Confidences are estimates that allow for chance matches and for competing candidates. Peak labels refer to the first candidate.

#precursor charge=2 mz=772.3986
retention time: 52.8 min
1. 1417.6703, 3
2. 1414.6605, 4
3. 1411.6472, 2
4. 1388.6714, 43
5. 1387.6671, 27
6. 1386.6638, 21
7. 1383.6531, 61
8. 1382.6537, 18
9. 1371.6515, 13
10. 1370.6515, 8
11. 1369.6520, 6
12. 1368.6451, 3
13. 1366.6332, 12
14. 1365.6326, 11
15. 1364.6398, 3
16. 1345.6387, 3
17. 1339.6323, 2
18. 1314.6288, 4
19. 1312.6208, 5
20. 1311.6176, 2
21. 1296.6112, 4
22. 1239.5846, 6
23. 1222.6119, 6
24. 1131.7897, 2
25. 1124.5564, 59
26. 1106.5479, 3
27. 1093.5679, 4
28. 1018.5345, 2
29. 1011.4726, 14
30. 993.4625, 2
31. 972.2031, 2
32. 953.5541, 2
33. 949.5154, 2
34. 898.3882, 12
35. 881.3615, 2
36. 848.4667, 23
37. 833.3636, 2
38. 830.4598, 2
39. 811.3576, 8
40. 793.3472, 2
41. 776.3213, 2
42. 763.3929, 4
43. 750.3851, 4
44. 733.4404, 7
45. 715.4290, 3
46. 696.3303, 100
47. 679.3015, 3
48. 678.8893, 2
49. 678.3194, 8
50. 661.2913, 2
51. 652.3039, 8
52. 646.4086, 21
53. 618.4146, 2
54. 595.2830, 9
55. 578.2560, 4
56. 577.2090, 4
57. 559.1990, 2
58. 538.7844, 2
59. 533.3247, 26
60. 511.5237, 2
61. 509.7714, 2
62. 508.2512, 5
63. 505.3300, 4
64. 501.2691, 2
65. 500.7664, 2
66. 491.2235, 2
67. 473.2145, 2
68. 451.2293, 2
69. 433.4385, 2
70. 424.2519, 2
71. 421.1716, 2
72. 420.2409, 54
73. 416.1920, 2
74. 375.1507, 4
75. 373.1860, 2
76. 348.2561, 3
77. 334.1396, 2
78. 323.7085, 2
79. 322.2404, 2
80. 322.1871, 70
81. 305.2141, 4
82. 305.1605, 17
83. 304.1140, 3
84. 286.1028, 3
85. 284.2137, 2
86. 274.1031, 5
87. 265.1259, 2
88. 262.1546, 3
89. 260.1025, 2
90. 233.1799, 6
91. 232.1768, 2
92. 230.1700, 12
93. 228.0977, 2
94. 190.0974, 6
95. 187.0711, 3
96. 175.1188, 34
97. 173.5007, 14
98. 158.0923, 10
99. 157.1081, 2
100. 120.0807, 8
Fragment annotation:
* 120.0807 = immonium F
* 157.1081 = y1-H2O
* 158.0923 = y1-NH3
* 175.1188 = y1
* 187.0711 = internal-GE
* 274.1031 = internal-SGE
* 286.1028 = internal-SDT-H2O
* 304.1140 = internal-SDT
* 305.1605 = y2-NH3
* 305.2141 = tag ion
* 322.1871 = y2
* 334.1396 = internal-GEF
* 375.1507 = internal-TSGE
* 420.2409 = b1
* 421.1716 = internal-SGEF
* 451.2293 = y3
* 491.2235 = y4-NH3
* 505.3300 = a2
* 508.2512 = y4
* 533.3247 = b2
* 578.2560 = y5-NH3
* 595.2830 = y5
* 618.4146 = a3
* 646.4086 = b3
* 678.3194 = y6-H2O
* 679.3015 = y6-NH3
* 696.3303 = y6
* 715.4290 = b4-H2O
* 733.4404 = b4
* 763.3929 = precursor-H2O++
* 793.3472 = y7-H2O
* 811.3576 = y7
* 830.4598 = b5-H2O
* 848.4667 = b5
* 881.3615 = y8-NH3
* 898.3882 = y8
* 949.5154 = b6
* 993.4625 = y9-H2O
* 1011.4726 = y9
* 1018.5345 = b7-H2O
* 1093.5679 = b8
* 1106.5479 = y10-H2O
* 1124.5564 = y10
* 1222.6119 = b9
Proposed peptides:
1) (tmtpro)-DIISDTSGEFR (0.99)
Modifications: a TMTpro tag on the N-terminus
Formula: C60[13C]7H107N15[15N]2O24
Theoretical neutral mass: 1542.7850 Da
Matched intensity: 60%
Bonds covered: 10 of 10
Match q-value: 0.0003
Protein: Annexin A2 (Anxa2, Q07936)
Position in protein: 158-168
Measured neutral mass: 1542.783 Da

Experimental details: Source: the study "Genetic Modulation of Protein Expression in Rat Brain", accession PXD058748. The sample analysed here came from Rattus norvegicus. Conditions of this sample: material: whole brain. Proteins were subjected to digestion with trypsin. The instrument was Orbitrap Fusion, and the fragmentation method was HCD.